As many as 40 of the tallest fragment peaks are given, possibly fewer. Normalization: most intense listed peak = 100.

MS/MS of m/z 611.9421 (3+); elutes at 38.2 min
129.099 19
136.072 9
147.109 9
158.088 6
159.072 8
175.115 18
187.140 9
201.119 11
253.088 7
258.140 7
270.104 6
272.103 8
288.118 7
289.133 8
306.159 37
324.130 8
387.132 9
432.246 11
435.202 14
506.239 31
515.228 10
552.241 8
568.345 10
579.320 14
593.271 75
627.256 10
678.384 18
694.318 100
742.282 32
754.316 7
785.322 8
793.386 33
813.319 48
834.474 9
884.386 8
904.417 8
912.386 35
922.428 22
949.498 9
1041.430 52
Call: ASEMAHDAVEVTSAEMR - 99%
Modified residues: none
Elemental formula: C73H120N22O29S2
Calculated monoisotopic mass: 1832.8033 Da
Precursor mass error: +0.6 ppm
Intensity explained: 70%
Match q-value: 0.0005
Observed mass: 1832.804 Da
Cleavage: one end was not made by the enzyme
Order not shown by the fragments: A1-E3, M4-H6, M16-R17
Labelled peaks: b3 at 288.118, y2-NH3 at 289.133, y2 at 306.159, internal-AHD at 324.130, y3 at 435.202, y4 at 506.239, y5 at 593.271, b6 at 627.256, y6 at 694.318, b7 at 742.282, a8 at 785.322, y7 at 793.386, b8 at 813.319, y8-H2O at 904.417, b9 at 912.386, y8 at 922.428, b10 at 1041.430

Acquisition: The sample comes from Ovis aries. Conditions of this sample: strain: hair sheep. Cleaved with trypsin. MS used: Q Exactive Plus.